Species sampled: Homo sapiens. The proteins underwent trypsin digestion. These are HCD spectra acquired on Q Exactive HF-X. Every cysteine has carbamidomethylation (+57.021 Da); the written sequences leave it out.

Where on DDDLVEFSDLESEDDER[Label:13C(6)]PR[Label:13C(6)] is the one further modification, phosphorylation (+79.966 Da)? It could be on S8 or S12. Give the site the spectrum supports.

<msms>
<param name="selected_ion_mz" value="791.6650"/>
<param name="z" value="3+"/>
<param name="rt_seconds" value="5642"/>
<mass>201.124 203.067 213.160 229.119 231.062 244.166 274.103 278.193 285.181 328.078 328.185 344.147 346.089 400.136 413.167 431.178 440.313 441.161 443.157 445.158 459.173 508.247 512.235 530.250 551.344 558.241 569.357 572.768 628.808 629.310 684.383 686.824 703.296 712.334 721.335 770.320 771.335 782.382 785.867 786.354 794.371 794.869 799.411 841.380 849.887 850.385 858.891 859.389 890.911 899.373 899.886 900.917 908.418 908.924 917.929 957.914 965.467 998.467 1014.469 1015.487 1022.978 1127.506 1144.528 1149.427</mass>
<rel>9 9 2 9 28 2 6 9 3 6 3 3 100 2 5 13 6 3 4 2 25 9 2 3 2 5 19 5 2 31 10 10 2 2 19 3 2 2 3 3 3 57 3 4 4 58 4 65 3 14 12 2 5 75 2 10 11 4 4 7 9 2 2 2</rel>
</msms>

S8 is the site: DDDLVEFS[Phospho]DLESEDDER[Label:13C(6)]PR[Label:13C(6)]. The modification must be on S8, not on S12, to fit y8 2+ at 508.247, y10 2+ at 629.310 and y11 2+ at 686.824.

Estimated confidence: very strong
Fragment annotation: y2 = 278.193 | y3 = 440.313 | y4 = 569.357 | y4 2+ = 285.181 | y5 = 684.383 | y6 = 799.411 | y8 = 1015.487 | y8 2+ = 508.247 | y9 = 1144.528 | y9 2+ = 572.768 | y10 2+ = 629.310 | y11 2+ = 686.824 | y12 2+ = 770.320 | y15 2+ = 957.914 | b2 = 231.062 | b3 = 346.089 | b4 = 459.173 | b5 = 558.241 | y4-H2O = 551.344 | y6-NH3 = 782.382 | y8-NH3 = 998.467 | y9-NH3 = 1127.506 | y12-H3PO4 2+ = 721.335 | y13-H3PO4 2+ = 794.869 | y14-H3PO4 2+ = 859.389 | y14-H2O 2+ = 899.373 | y15-H3PO4 2+ = 908.924 | y16-H3PO4 2+ = 965.467 | y17-H3PO4 2+ = 1022.978 | b3-H2O = 328.078 | b4-H2O = 441.161 | a2 = 203.067 | a4 = 431.178 | a5 = 530.250 | DL-CO internal = 201.124 | LV internal = 213.160 | DL internal = 229.119 | DLV internal = 328.185 | DDL internal = 344.147